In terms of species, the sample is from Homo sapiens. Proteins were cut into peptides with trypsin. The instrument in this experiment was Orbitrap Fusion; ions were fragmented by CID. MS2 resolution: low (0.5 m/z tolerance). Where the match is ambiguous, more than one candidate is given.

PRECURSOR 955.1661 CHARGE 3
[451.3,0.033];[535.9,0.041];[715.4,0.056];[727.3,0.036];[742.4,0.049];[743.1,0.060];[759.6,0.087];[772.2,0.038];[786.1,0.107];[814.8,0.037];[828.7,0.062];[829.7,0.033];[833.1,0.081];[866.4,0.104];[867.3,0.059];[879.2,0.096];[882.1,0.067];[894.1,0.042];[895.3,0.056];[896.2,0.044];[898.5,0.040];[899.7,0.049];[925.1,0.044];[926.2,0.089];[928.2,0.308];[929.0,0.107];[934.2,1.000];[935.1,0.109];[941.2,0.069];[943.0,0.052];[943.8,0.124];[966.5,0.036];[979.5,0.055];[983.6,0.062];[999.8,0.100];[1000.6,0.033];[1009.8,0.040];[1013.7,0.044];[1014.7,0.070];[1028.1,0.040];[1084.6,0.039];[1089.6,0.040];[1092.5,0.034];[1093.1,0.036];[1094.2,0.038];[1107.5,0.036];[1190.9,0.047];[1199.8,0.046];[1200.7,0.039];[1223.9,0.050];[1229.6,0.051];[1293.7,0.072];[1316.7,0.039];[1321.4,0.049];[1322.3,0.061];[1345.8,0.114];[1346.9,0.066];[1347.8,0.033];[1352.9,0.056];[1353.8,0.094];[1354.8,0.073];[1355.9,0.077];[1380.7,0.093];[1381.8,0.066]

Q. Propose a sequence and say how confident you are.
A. (+304.21)-LIALLANGEFHSGEQLGETLGM(+15.99)SR (99%)

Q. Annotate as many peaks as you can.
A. 759.6 is y14²⁺ | 786.1 is b12²⁺ | 828.7 is b5 | 829.7 is b5 iso1 | 833.1 is y15²⁺ | 866.4 is y8 | 867.3 is y8 iso1 | 879.2 is b14²⁺ | 899.7 is b6 | 926.2 is y17²⁺ | 934.2 is b15-H2O²⁺ | 979.5 is y9 | 999.8 is b16²⁺ | 1013.7 is b7 | 1028.1 is b17²⁺ | 1089.6 is y10-H2O | 1107.5 is y10 | 1293.7 is y12 | 1380.7 is y13 | 1381.8 is y13 iso1